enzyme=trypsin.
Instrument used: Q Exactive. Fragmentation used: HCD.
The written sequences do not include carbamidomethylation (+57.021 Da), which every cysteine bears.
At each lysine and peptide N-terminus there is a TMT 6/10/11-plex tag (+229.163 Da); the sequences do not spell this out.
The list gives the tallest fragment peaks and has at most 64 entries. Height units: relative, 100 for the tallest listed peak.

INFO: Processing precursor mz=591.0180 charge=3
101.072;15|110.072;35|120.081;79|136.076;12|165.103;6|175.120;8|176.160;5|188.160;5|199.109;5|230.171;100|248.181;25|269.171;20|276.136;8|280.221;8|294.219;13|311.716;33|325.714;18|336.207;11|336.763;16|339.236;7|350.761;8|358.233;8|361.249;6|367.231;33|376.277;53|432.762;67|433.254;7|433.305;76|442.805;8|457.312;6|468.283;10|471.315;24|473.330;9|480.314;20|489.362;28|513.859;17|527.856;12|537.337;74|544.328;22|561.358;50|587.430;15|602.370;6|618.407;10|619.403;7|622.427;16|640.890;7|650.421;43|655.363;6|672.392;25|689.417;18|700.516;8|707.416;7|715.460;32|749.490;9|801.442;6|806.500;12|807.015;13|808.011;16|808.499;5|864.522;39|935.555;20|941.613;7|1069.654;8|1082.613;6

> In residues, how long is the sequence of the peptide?
The peptide has 12 residues.

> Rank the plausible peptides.
HLGIVDAFQQGK
How sure: 99%

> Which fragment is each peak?
101.072: imm. Q | 110.072: imm. H | 120.081: imm. F | 230.171: tag ion | 269.171: b3++ | 276.136: int(FQ) | 325.714: b4++ | 339.236: a1 | 367.231: b1 | 376.277: y1 | 432.762: b6++ | 468.283: b7++ | 480.314: b2 | 537.337: b3 | 544.328: y3-NH3 | 561.358: y3 | 622.427: a4 | 650.421: b4 | 672.392: y4-NH3 | 689.417: y4 | 749.490: b5 | 864.522: b6 | 935.555: b7

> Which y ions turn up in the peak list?
y1, y3 and y4.

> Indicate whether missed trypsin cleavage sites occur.
None were missed.